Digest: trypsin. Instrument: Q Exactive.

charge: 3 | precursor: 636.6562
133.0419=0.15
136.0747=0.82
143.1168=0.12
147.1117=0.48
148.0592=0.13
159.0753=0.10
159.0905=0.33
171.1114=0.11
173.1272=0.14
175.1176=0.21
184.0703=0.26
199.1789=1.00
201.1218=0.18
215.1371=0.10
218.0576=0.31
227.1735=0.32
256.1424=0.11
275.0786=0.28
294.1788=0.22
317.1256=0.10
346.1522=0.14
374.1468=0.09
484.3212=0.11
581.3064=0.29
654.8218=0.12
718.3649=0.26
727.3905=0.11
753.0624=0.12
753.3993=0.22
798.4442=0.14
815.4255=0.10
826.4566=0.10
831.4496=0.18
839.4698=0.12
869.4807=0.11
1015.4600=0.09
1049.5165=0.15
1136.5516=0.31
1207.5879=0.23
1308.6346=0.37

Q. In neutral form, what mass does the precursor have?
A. A neutral mass of 1906.947 Da follows from (m/z − 1.00728) × 3.

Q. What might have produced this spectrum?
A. ILGC(cam)GVTASSMLHGMVFK (confident)

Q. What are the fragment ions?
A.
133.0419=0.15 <C(cam) immonium>
136.0747=0.82 <n/a>
143.1168=0.12 <LG-CO internal>
147.1117=0.48 <y1>
148.0592=0.13 <n/a>
159.0753=0.10 <AS internal>
159.0905=0.33 <n/a>
171.1114=0.11 <LG internal>
173.1272=0.14 <VT-CO internal>
175.1176=0.21 <n/a>
184.0703=0.26 <n/a>
199.1789=1.00 <a2>
201.1218=0.18 <VT internal>
215.1371=0.10 <n/a>
218.0576=0.31 <GC(cam) internal>
227.1735=0.32 <b2>
256.1424=0.11 <n/a>
275.0786=0.28 <GC(cam)G internal>
294.1788=0.22 <y2>
317.1256=0.10 <C(cam)GV internal>
346.1522=0.14 <n/a>
374.1468=0.09 <GC(cam)GV internal>
484.3212=0.11 <n/a>
581.3064=0.29 <y5>
654.8218=0.12 <y12++>
718.3649=0.26 <y6>
727.3905=0.11 <n/a>
753.0624=0.12 <n/a>
753.3993=0.22 <n/a>
798.4442=0.14 <n/a>
815.4255=0.10 <n/a>
826.4566=0.10 <n/a>
831.4496=0.18 <y7>
839.4698=0.12 <n/a>
869.4807=0.11 <n/a>
1015.4600=0.09 <n/a>
1049.5165=0.15 <y9>
1136.5516=0.31 <y10>
1207.5879=0.23 <y11>
1308.6346=0.37 <y12>

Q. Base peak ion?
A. The ion observed at m/z 199.1789 is a2. It represents the first 2 residues (IL), charge 1+, minus CO.

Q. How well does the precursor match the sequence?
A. Calc. m/z 636.6562, error 0.0 ppm.

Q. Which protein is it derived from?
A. T-complex protein 1 subunit theta (CCT8, A0A671WRU4), residues 207 to 224.

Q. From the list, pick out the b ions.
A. b2.